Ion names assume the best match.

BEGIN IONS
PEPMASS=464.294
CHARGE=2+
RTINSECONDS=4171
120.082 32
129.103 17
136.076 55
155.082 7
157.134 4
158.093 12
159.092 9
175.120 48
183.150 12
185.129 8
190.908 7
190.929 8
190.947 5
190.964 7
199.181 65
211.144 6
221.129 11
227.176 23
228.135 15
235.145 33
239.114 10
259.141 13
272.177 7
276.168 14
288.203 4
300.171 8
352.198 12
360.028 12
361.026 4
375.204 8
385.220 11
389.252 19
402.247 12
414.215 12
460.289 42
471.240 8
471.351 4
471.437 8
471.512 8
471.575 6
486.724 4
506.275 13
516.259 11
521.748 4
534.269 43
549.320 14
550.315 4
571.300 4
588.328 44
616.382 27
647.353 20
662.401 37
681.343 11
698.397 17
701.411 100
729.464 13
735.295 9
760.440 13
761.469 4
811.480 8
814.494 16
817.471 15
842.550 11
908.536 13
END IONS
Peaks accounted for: 175.12 y1 +R | 288.20 y2 +L | 402.25 y3 +N | 588.33 y4 +W | 701.41 y5 +I | 814.49 y6 +I | 227.18 b2 +II | 158.09 y1-NH3 | 385.22 y3-NH3 | 571.30 y4-NH3 | 199.18 a2 | 414.22 internal-IWN | 159.09 imm W
Call: IIIWNLR
Estimated probability: 99%
Modified residues: none
Molecular formula: C45H74N12O9
Calculated mass: 926.5702 Da
Bonds covered: 6 of 6
Protein match: MORC family CW-type zinc finger protein 3 (MORC3, Q14149)
Observed mass: 926.573 Da
Order not shown by the fragments: none

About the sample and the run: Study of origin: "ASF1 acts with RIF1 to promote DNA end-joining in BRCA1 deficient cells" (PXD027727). Organism of origin: Homo sapiens. Recorded for this sample: strain: HEK293T; material: cells; genotype: SFB tag knock-in at endogenous RIF1 N-terminus; treatment: bait: SFB-RIF1; extract: chromatin fraction, tandem affinity purification. Enzyme used for proteolysis: trypsin. Measured on Q Exactive HF (HCD).